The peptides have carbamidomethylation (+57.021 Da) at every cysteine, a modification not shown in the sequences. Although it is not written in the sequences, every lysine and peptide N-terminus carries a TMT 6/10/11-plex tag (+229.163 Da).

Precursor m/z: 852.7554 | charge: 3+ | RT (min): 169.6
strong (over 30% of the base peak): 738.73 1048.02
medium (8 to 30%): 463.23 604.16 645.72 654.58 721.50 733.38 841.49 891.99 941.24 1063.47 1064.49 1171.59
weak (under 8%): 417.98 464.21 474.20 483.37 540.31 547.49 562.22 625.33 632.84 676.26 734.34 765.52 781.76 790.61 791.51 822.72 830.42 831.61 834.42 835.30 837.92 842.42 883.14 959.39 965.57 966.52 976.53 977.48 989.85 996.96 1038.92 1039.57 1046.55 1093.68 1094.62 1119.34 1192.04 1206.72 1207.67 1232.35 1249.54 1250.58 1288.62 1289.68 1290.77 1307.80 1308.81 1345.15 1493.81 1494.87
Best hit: FYPQSLQLTWSENGNVCQR
How sure: 0.99
Runners-up: none in contention
Chemical formula: C110[13C]4H171N30[15N]O34S; Error: +0.5 ppm; Explained intensity: 68%; Bonds covered: 12 of 18; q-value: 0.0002; Source protein: Signal-regulatory protein gamma (SIRPG, Q9P1W8); Organism: Homo sapiens; Observed mass: 2555.244 Da
Peak identities: 463.23 is y_3 | 464.21 is y_3 iso1 | 540.31 is b_2 | 562.22 is y_4 | 604.16 is b_8++ | 625.33 is y_10++ | 645.72 is b_9-H2O++ | 654.58 is b_9++ | 676.26 is y_5 | 733.38 is y_6 | 734.34 is y_6 iso1 | 738.73 is b_10-H2O++ | 765.52 is b_4 | 830.42 is y_7-NH3 | 831.61 is y_7-NH3 iso1 | 834.42 is b_5-H2O | 941.24 is b_14++ | 959.39 is y_8-NH3 | 965.57 is b_6 | 976.53 is y_8 | 977.48 is y_8 iso1 | 1048.02 is b_16++ | 1063.47 is y_9 | 1064.49 is y_9 iso1 | 1093.68 is b_7 | 1206.72 is b_8 | 1207.67 is b_8 iso1 | 1249.54 is y_10 | 1307.80 is b_9 | 1493.81 is b_10 | 1494.87 is b_10 iso1

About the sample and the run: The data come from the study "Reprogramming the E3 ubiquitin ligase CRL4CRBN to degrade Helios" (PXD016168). Species: Homo sapiens. Conditions of this sample: run type: fraction series; strain: Jurkat; material: cells; health: T-cell acute lymphoblastic leukemia cell line; time: 4 hours; tmt channels: vehicle (DMSO) x3, ALV1 1 µM, ALV2 1 µM; fraction: 22. For digestion, trypsin was used. The peptide ions were fragmented by CID; the mass spectrometer was Orbitrap Fusion Lumos. Fragments were measured at unit resolution, so match them within 0.5 m/z.